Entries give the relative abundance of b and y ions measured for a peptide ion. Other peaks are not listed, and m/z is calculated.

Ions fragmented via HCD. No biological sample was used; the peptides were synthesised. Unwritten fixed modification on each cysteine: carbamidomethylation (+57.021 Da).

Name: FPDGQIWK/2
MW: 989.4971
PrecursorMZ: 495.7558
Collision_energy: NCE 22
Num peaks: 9
147.1128 5 y1
245.1284 10 b2
333.1921 5 y2
360.1554 3 b3
422.2216 100 y7²⁺
631.3562 5 y5
658.3195 4 b6
746.3832 29 y6
843.4359 24 y7

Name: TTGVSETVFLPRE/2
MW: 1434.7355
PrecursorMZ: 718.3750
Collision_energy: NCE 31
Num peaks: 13
203.1026 21 b2
260.1241 24 b3
359.1925 13 b4
401.2143 49 y3
446.2245 6 b5
514.2984 27 y4
661.3668 58 y5
760.4352 27 y6
861.4828 42 y7
990.5255 25 y8
1077.5575 100 y9
1176.6259 12 y10
1233.6473 34 y11

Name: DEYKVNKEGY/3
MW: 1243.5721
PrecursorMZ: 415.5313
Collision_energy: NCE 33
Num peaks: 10
182.0812 76 y1
239.1026 37 y2
245.0768 33 b2
368.1452 4 y3
419.2269 84 y7²⁺
496.2402 63 y4
500.7585 41 y8²⁺
610.2831 75 y5
709.3515 100 y6
837.4465 28 y7

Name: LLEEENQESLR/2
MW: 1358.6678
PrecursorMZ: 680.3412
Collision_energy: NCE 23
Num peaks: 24
175.1190 19 y1
227.1754 100 b2
288.2030 11 y2
356.2180 32 b3
373.6932 1 y6²⁺
375.2350 33 y3
438.2145 3 y7²⁺
485.2606 16 b4
502.7358 3 y8²⁺
504.2776 29 y4
567.2571 55 y9²⁺
614.3032 11 b5
623.7991 34 y10²⁺
632.3362 17 y5
728.3461 4 b6
746.3792 34 y6
856.4047 4 b7
875.4218 30 y7
985.4473 4 b8
1004.4644 45 y8
1072.4794 1 b9
1133.5070 82 y9
1185.5634 1 b10
1246.5909 5 y10

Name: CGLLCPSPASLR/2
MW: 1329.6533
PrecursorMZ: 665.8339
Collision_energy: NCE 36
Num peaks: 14
175.1190 10 y1
218.0594 42 b2
288.2030 2 y2
331.1435 90 b3
375.2350 2 y3
444.2275 10 b4
446.2722 2 y4
543.3250 10 y5
630.3569 6 y6
727.4097 100 y7
887.4404 62 y8
1000.5244 34 y9
1113.6085 4 y10
1170.6300 2 y11

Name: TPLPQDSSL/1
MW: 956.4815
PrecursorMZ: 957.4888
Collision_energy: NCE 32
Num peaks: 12
199.1077 6 b2
219.1339 1 y2
312.1918 6 b3
409.2445 3 b4
537.3031 4 b5
549.2515 3 y5
646.3043 100 y6
652.3301 6 b6
739.3621 2 b7
759.3883 9 y7
826.3941 2 b8
856.4411 3 y8

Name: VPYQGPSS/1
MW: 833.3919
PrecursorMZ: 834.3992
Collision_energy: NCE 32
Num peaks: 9
197.1284 40 b2
290.1347 51 y3
347.1561 40 y4
360.1918 31 b3
475.2147 62 y5
488.2504 100 b4
545.2719 44 b5
638.2780 25 y6
735.3308 97 y7

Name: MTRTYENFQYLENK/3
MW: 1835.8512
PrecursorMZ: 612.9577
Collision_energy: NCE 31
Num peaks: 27
147.1128 13 y1
233.0954 4 b2
261.1557 46 y2
327.1574 2 b5²⁺
333.6765 5 y5²⁺
389.1966 12 b3
390.1983 29 y3
391.6787 5 b6²⁺
448.7002 13 b7²⁺
471.2400 5 y7²⁺
490.2442 6 b4
503.2824 47 y4
522.2344 27 b8²⁺
586.2637 3 b9²⁺
653.3076 19 b5
666.3457 100 y5
667.7953 5 b10²⁺
782.3502 43 b6
794.4043 32 y6
802.8888 3 y12²⁺
853.4127 8 y13²⁺
896.3931 92 b7
941.4727 11 y7
1043.4615 22 b8
1055.5156 4 y8
1171.5200 13 b9
1334.5834 2 b10

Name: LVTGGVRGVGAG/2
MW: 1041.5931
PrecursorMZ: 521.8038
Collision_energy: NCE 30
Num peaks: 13
147.0764 2 y2
204.0979 3 y3
213.1598 29 b2
314.2074 4 b3
415.7276 7 y10²⁺
516.2889 3 y6
615.3573 2 y7
672.3787 8 y8
729.4002 20 y9
830.4479 100 y10
839.5098 3 b9
896.5312 1 b10
929.5163 5 y11

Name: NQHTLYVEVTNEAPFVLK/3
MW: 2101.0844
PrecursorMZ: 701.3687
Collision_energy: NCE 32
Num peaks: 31
147.1128 27 y1
243.1088 6 b2
260.1969 25 y2
302.1969 6 y5²⁺
359.2653 13 y3
379.1850 5 b6²⁺
380.1677 13 b3
428.7192 7 b7²⁺
459.2582 3 y8²⁺
481.2154 24 b4
493.2405 25 b8²⁺
506.3337 4 y4
509.7820 4 y9²⁺
542.7747 3 b9²⁺
593.2986 6 b10²⁺
594.2994 36 b5
603.3865 100 y5
623.8375 3 y11²⁺
674.4236 61 y6
714.8413 4 b12²⁺
757.3628 70 b6
803.4662 39 y7
856.4312 51 b7
917.5091 54 y8
930.4987 3 y16²⁺
985.4738 72 b8
1018.5568 55 y9
1084.5422 15 b9
1117.6252 14 y10
1185.5898 3 b10
1246.6677 6 y11

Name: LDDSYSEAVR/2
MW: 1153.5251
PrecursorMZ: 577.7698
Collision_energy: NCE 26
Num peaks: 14
175.1190 10 y1
229.1183 46 b2
274.1874 6 y2
344.1452 24 b3
345.2245 12 y3
431.1772 11 b4
474.2671 12 y4
521.2278 1 y9²⁺
561.2991 72 y5
594.2406 4 b5
724.3624 49 y6
811.3945 43 y7
926.4214 100 y8
1041.4484 60 y9